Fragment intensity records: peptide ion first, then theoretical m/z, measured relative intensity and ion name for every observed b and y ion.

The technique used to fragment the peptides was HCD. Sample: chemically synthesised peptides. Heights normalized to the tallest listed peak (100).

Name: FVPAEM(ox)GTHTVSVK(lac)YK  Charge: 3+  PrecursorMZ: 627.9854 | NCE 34
147.113	13	y(1)+
247.144	10	b(2)+
310.176	21	y(2)+
415.234	6	b(4)+
510.292	16	y(3)+
517.287	6	y(8)++
596.322	7	y(10)++
696.393	23	y(5)+
748.333	100	b(7)+
769.880	19	y(13)++
795.461	11	y(6)+
818.406	28	y(14)++
896.509	15	y(7)+
1191.637	8	y(10)+

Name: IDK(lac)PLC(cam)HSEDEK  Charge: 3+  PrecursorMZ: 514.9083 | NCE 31
147.113	79	y(1)+
196.095	1	y(3)++
229.118	100	b(2)+
276.155	48	y(2)+
372.662	1	y(6)++
391.182	3	y(3)+
429.234	25	b(3)+
452.677	5	y(7)++
468.734	1	b(7)++
520.225	8	y(4)+
526.287	2	b(4)+
557.745	1	y(9)++
607.257	10	y(5)+
639.371	1	b(5)+
744.316	19	y(6)+

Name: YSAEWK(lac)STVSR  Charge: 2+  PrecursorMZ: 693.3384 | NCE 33
175.119	20	y(1)+
251.103	19	b(2)+
262.151	15	y(2)+
322.140	7	b(3)+
361.219	7	y(3)+
375.211	2	y(6)++
451.182	9	b(4)+
462.267	18	y(4)+
468.251	12	y(7)++
513.232	1	b(8)++
549.299	89	y(5)+
637.262	4	b(5)+
749.415	83	y(6)+
837.378	3	b(6)+
935.495	100	y(7)+
1064.537	48	y(8)+
1135.574	52	y(9)+
1222.606	33	y(10)+

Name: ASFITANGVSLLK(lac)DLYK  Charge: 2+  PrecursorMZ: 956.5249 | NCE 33
147.113	56	y(1)+
159.076	11	b(2)+
306.145	46	b(3)+
310.176	31	y(2)+
419.229	10	b(4)+
423.260	18	y(3)+
520.277	17	b(5)+
538.287	54	y(4)+
591.314	14	b(6)+
738.403	77	y(5)+
851.487	48	y(6)+
964.571	22	y(7)+
1051.603	100	y(8)+
1061.563	15	b(11)+
1150.672	20	y(9)+
1207.693	71	y(10)+
1321.736	66	y(11)+
1392.773	49	y(12)+
1493.821	75	y(13)+